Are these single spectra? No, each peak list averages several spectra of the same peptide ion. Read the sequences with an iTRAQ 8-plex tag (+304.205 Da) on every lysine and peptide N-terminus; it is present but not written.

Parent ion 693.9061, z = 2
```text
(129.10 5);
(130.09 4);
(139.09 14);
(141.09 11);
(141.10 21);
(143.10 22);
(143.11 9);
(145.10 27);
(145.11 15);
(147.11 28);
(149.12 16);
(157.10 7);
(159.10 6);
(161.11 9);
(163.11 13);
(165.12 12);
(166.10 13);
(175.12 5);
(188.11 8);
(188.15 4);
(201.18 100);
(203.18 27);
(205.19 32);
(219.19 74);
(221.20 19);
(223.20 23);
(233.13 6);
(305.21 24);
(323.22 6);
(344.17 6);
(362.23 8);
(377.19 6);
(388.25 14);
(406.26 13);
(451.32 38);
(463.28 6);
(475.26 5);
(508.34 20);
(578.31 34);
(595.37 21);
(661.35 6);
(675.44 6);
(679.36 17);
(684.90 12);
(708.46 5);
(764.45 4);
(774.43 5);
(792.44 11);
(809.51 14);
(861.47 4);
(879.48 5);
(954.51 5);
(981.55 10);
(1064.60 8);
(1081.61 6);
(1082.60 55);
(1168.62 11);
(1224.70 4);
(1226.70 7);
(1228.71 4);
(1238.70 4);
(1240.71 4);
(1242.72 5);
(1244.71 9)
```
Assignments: y1 +K at 451.32 | y2 +G at 508.34 | y3 +S at 595.37 | y4 +I at 708.46 | y5 +T at 809.51 | y7 +GD at 981.55 | b1 +T at 406.26 | b2 +G at 463.28 | b3 +D at 578.31 | b4 +T at 679.36 | b5 +I at 792.44 | b6 +S at 879.48 | b4-H2O at 661.35 | b5-H2O at 774.43 | b6-H2O at 861.47 | a5 at 764.45 | parent-H2O²⁺ at 684.90 | tag ion at 305.21
Putative IDs:
* TGDTISGK	almost certain
Modifications: only the fixed ones; Explained intensity: 26%; Residues the ladder does not order: none

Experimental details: Species: Escherichia coli. Fragmentation | HCD.